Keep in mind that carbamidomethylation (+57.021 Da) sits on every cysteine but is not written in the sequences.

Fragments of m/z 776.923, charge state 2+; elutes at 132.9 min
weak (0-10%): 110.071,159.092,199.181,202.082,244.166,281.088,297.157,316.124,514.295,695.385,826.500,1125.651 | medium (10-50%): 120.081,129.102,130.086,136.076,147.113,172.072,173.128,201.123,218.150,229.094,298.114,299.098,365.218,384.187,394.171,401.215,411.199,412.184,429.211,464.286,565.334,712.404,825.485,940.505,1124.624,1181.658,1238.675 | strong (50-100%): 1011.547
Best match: ISNGGIADIFTVFAK
Posterior probability: 99%
Monoisotopic mass: 1551.8297 Da | Share of listed intensity explained: 81% | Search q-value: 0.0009 | Protein: Very long-chain specific acyl-CoA dehydrogenase, mitochondrial (NEMVEDRAFT_v1g226991, A7SA87) | Residues: 176-190 | Species: Nematostella vectensis | Termini: one end was not made by the enzyme | Order taken from the database: I1-S2
Fragment matches:
m/z 120.081: imm F
m/z 129.102: y1-H2O+
m/z 130.086: y1-NH3+
m/z 147.113: y1+
m/z 172.072: int(NG)
m/z 173.128: a2+
m/z 201.123: b2+
m/z 202.082: int(SN)
m/z 218.150: y2+
m/z 229.094: int(NGG)
m/z 297.157: b3-H2O+
m/z 316.124: int(SNGG)
m/z 365.218: y3+
m/z 401.215: a5+
m/z 411.199: b5-H2O+
m/z 412.184: b5-NH3+
m/z 429.211: b5+
m/z 464.286: y4+
m/z 565.334: y5+
m/z 712.404: y6+
m/z 825.485: y7+
m/z 940.505: y8+
m/z 1011.547: y9+
m/z 1124.624: y10+
m/z 1181.658: y11+
m/z 1238.675: y12+

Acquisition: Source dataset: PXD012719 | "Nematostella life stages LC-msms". Biological source: Nematostella vectensis. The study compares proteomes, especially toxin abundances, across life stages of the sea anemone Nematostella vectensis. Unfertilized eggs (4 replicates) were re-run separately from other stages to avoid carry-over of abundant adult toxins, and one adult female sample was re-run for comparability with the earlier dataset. Digestion of the proteins employed trypsin. Spectra were recorded on Q Exactive using HCD fragmentation.